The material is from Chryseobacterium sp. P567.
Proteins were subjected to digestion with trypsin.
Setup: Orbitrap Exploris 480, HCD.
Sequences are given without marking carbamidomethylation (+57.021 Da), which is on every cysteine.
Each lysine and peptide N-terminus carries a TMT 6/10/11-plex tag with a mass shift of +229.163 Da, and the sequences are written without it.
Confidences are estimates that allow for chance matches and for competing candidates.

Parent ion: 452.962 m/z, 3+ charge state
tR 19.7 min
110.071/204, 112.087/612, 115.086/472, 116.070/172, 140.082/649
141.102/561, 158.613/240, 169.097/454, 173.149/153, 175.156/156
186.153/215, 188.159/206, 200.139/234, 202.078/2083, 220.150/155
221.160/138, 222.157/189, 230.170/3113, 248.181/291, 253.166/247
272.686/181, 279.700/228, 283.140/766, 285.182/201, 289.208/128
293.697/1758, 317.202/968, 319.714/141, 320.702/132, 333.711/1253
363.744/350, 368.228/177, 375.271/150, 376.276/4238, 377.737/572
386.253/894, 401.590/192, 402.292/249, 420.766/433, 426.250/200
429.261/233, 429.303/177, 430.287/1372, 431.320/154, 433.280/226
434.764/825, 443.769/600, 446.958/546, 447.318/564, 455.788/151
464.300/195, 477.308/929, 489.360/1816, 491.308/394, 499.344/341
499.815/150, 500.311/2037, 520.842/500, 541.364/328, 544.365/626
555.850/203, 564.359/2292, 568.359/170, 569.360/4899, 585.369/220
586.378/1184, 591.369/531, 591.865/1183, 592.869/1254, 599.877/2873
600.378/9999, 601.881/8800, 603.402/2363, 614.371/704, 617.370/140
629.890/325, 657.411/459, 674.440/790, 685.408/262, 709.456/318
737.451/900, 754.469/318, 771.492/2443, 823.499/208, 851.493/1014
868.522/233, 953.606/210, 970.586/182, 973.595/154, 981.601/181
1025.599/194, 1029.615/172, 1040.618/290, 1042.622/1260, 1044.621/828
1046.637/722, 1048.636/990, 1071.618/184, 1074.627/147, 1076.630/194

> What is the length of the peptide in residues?
It contains 8 residues.

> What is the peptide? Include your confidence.
SLRPANIK
Posterior probability: 0.99

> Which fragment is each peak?
* 112.087 = Imm-R-NH3
* 230.170 = intact tag
* 283.140 = internal PAN
* 285.182 = b3-NH3++
* 289.208 = a1
* 293.697 = b3++
* 317.202 = b1
* 333.711 = b4-NH3++
* 376.276 = y1
* 386.253 = y5++
* 402.292 = a2
* 426.250 = b6-NH3++
* 430.287 = b2
* 434.764 = b6++
* 446.958 = prec-H2O+++
* 455.788 = y6-NH3++
* 464.300 = y6++
* 489.360 = y2
* 491.308 = b7++
* 520.842 = y7++
* 569.360 = b3-NH3
* 603.402 = y3
* 657.411 = y4-NH3
* 674.440 = y4
* 737.451 = b5-NH3
* 771.492 = y5
* 851.493 = b6-NH3
* 868.522 = b6
* 953.606 = a7
* 981.601 = b7